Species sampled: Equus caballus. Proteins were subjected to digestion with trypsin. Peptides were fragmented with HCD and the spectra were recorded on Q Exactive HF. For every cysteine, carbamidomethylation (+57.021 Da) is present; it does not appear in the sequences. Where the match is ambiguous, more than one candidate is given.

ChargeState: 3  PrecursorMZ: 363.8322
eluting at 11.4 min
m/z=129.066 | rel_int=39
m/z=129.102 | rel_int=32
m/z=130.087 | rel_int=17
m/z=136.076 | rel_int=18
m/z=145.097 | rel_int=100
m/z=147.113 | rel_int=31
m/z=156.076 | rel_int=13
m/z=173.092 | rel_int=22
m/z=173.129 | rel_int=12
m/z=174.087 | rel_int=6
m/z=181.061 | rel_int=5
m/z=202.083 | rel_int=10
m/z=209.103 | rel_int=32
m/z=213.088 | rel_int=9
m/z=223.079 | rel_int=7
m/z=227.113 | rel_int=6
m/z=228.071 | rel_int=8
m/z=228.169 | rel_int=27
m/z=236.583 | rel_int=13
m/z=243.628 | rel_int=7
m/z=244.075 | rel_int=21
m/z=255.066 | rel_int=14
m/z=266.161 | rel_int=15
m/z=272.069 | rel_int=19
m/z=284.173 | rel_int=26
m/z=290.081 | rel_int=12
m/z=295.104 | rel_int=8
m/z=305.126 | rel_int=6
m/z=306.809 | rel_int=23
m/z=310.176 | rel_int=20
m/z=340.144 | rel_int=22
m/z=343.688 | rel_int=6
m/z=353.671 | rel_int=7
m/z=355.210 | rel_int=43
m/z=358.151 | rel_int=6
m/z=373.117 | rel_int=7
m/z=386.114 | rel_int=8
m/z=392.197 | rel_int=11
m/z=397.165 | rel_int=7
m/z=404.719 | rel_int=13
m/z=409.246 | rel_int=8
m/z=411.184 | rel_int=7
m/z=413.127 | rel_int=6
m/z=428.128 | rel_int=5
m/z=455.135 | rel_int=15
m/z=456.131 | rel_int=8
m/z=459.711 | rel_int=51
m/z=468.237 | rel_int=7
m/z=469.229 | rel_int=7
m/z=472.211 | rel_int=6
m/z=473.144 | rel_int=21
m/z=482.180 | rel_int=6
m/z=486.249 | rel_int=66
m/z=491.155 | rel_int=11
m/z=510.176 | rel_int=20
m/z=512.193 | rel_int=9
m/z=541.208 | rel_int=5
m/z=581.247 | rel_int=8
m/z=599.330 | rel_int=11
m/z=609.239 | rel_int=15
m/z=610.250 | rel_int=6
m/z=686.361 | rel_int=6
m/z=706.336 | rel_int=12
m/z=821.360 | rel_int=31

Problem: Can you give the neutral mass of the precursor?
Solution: Take the m/z, subtract 1.00728, multiply what remains by 3, and you get 1088.475 Da.

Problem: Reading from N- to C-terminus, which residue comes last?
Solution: Lysine (K).

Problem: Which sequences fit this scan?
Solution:
#1 ECNSLMAHK, probability 0.99

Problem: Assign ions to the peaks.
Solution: 147.113 is y1; 284.173 is y2; 355.210 is y3; 486.249 is y4; 243.628 is y4^2+; 599.330 is y5; 686.361 is y6; 343.688 is y6^2+; 290.081 is b2; 491.155 is b4; 129.102 is y1-H2O; 130.087 is y1-NH3; 266.161 is y2-H2O; 468.237 is y4-H2O; 469.229 is y4-NH3; 392.197 is y7-NH3^2+; 472.211 is y8-NH3^2+; 272.069 is b2-H2O; 386.114 is b3-H2O; 473.144 is b4-H2O; 358.151 is precursor-NH3^3+; 340.144 is internal MAH